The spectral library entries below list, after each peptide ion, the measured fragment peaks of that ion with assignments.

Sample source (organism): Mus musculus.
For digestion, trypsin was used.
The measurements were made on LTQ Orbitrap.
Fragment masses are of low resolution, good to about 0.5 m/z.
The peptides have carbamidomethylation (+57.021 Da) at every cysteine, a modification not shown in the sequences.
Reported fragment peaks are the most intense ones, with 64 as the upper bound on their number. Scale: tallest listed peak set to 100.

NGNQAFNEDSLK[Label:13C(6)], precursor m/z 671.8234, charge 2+
268.55   12
269.24   6
335.58   6
353.19   7 y3
397.14   8 b4-NH3
433.85   16
439.80   8
449.95   5
451.13   13 y4-NH3
467.86   28
469.06   9
485.17   14 b5
529.29   7 y9^2
569.02   12
578.21   5
581.07   7
585.97   6
587.54   7
589.18   6
595.64   13
597.10   15 y5
598.35   12
606.26   8
608.29   5
608.91   5
611.86   10
614.37   5
615.22   11 b6-NH3 or y11^2
632.08   9 b6
634.26   10
637.46   4
640.16   5
645.13   8
646.06   8
649.53   7
653.33   12
654.57   100
655.91   5
662.40   39 precursor-H2O^2
663.24   32
693.21   5 y6-H2O
711.38   23 y6
799.65   8
829.48   8
840.45   8 y7-H2O
841.08   8
857.62   16
858.32   69 y7
859.35   29 y7 iso1
911.32   5 y8-H2O
929.35   47 y8
930.44   25 y8 iso1
974.01   7
988.48   5
990.20   14 b9
1039.99   5
1051.21   5
1057.40   18 y9
1058.38   14 y9 iso1
1060.36   7 b10-NH3
1171.92   8
1173.26   4 b11-NH3
1191.73   7
1239.59   4
Conf.: 99%

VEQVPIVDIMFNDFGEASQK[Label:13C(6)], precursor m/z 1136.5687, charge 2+
451.11   3
456.09   6 b4
473.21   3
476.37   3
584.15   8
625.32   4 y6
637.18   3
655.32   18
726.23   18
743.48   3
753.26   3
765.99   4
772.33   4 y7
779.72   3
780.46   3
797.24   17
803.46   3
823.68   3
848.60   3
864.49   3
878.39   3
887.50   4
908.61   7
909.46   3
912.47   4
927.27   3
930.16   3
932.69   3
937.70   3
958.49   4 y17^2
973.66   3
980.51   8
993.30   5 b9
997.54   5
1001.22   6 y9
1014.26   3
1021.66   3
1051.16   5
1054.66   3
1055.78   6
1081.74   3
1089.72   4
1093.56   100
1101.46   5
1106.05   3
1114.91   19
1118.80   25
1119.52   84
1120.85   4
1124.47   9 b10
1271.54   6 b11
1278.51   4
1279.54   20 y11
1338.36   3
1392.78   6
1494.10   3
1500.76   3 b13
1507.62   15 y13
1606.63   4 y14
1667.60   3
1816.91   53 y16
1817.94   8 y16 iso1
1904.72   6 b17
1992.75   3
Conf.: 99%

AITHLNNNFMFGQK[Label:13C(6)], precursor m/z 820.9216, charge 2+
325.24   7
395.20   3 a4
412.01   6
423.35   4 b4
476.98   4
485.34   8 y4
490.41   5
495.35   4
509.42   3
536.16   13 b5
537.32   4 b5 iso1
640.31   3
650.32   5 b6
669.04   5
676.25   4
677.15   5
678.16   18 y11^2
678.92   6
686.37   4
688.77   16
692.47   7
698.33   24
706.88   100
719.77   7
720.45   8
727.36   3
728.05   9
728.75   14 y12^2
729.39   9
738.73   4
748.48   15
756.46   21
764.29   4 b7
775.35   6
777.00   15
780.07   4
784.32   19
788.46   3
790.33   6
796.46   6
802.41   53
803.42   41
804.54   5
811.37   24
812.30   10
900.52   30
1001.42   15
1025.38   5 b9
1043.09   4
1052.60   6
1088.42   35 y9-NH3
1089.49   4 y9-NH3 iso1
1103.47   4
1104.38   8
1105.50   23 y9
1156.42   7 b10
1157.43   4 b10 iso1
1187.53   28
1188.66   4
1218.48   9 y10
1303.58   14 b11
1304.80   4
1412.71   20
1489.25   5
Conf.: 99%

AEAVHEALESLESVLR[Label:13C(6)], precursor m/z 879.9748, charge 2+
480.32   32 y4
508.17   39 b5
539.17   11
540.33   10
609.24   32 y5
619.25   9
621.40   13
637.22   43 b6
640.24   18 b12^2
677.11   10
678.06   12
685.98   14
694.75   88 y12^2
695.44   9
708.22   31 b7
720.64   22
722.30   23 y6
736.48   10
741.25   9
744.44   18 y13^2
748.09   13
749.26   38
750.01   19
759.05   11
779.77   33 y14^2
794.41   10
807.36   20
808.80   26
809.52   52 y7
817.10   17
821.24   42 b8
825.16   9
828.37   13
843.06   10
853.01   13
861.58   41
862.38   22
870.80   9 precursor-H2O^2
913.11   10
920.41   18 y8-H2O
932.31   10 b9-H2O
938.32   82 y8
939.41   10 y8 iso1
950.27   57 b9
975.45   26
1008.35   9
1037.25   15 b10
1051.36   60 y9
1052.38   15 y9 iso1
1080.57   33
1081.44   10
1121.82   24
1122.54   100 y10
1123.45   12 y10 iso1
1132.50   16 b11-H2O
1150.42   11 b11
1233.61   11
1251.53   93 y11
1252.63   10 y11 iso1
1279.38   32 b12
1388.57   69 y12
1389.57   9 y12 iso1
1555.44   13
1578.54   17 b15
Conf.: 99%

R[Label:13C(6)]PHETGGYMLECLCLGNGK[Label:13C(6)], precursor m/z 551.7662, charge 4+
260.23   8 b2
324.15   6 y3
327.71   7 y6^2
364.35   5
381.20   15 y4
383.63   5
408.33   17
426.53   16
432.27   7
444.50   6
462.30   5
464.34   9 y8^2
479.60   26
480.29   100 b12^3
487.27   17
494.27   11 y5
507.34   7
508.28   6
515.20   11
516.30   61
517.69   20
518.38   19 b9^2
520.38   8
521.45   5
522.39   5
523.47   7
524.31   9
527.61   14
528.49   10
529.33   7
533.25   17
534.28   26
536.71   13
537.82   13
539.27   12
540.18   12
540.86   17
542.25   30
543.15   35
570.82   10
574.77   23 b10^2
578.44   7
599.09   5
608.66   21
616.59   6
627.66   18
637.36   7 y6-NH3
639.20   27 b11^2
642.92   14
654.29   31 y6
655.40   5 y6 iso1
659.70   5
665.82   12 b17^3
674.01   19
676.57   7
719.39   42 b12^2
767.27   5
768.32   6
775.68   14
776.41   13
810.57   8
855.93   21 b14^2
884.48   7
927.42   5 y8
Conf.: 99%

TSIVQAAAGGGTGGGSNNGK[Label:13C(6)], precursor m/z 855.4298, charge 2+
262.62   4
299.60   5
401.28   5 b4
409.36   4
438.95   6
444.15   4
479.36   3
525.24   7 y5
536.97   3
545.64   3
580.32   3
600.36   8 b6
619.17   3
638.84   10
646.54   4
655.39   6 y16^2
671.19   5 b7
674.32   5
691.24   3
693.10   5
695.82   4
696.42   8 y8
708.27   3
710.43   7
711.63   7
724.32   6 b8-H2O
742.51   13 b8
754.21   9
764.18   4
775.45   5
781.49   13 b9-H2O
782.53   51 b9-NH3
783.52   15 b9-NH3 iso1
793.59   3
797.24   3 y9
799.57   4 b9
802.98   4
806.66   5
809.78   12
811.23   7
818.66   12
819.28   6
820.08   6
821.46   3
824.63   3
836.49   30
837.48   100 y10-NH3
838.42   18
893.39   3 y11-H2O
911.50   11 y11
913.56   3 b11
949.78   5
950.59   4
967.52   4
968.51   31 y12
1014.62   4 b12
1022.61   4 y13-NH3
1039.47   16 y13
1086.16   8
1110.32   7
1128.41   4 b14
1167.54   5 b15-H2O
1181.46   10 y15
1522.69   3
Conf.: 99%